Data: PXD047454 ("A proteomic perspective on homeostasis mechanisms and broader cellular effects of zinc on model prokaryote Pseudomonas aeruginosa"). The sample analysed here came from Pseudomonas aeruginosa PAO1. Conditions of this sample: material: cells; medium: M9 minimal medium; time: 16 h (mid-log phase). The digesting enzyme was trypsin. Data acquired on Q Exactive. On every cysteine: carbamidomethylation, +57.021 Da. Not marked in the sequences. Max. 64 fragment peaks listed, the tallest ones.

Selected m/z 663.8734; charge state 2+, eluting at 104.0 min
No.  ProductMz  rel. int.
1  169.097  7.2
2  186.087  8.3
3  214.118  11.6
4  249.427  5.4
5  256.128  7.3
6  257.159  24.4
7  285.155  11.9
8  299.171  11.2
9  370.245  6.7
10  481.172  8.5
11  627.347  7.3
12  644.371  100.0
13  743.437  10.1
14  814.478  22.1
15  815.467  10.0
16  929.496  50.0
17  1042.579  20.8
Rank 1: VGGALDAVPASITR (90%)
PTMs: none
Molecular formula: C57H99N17O19
Calculated monoisotopic mass: 1325.7303 Da
Share of listed intensity explained: 91%
Bond coverage: 6 of 13
From protein: Outer membrane protein CzcC (czcC, Q9I0W0)
Residues whose order the peaks leave open: V1-G3, P9-R14
Assignments:
internal PA 169.097
internal GGA 186.087
b3+ 214.118
internal PAS 256.128
a4+ 257.159
b4+ 285.155
internal GGAL 299.171
y6-NH3+ 627.347
y6+ 644.371
y7+ 743.437
y8+ 814.478
y9+ 929.496
y10+ 1042.579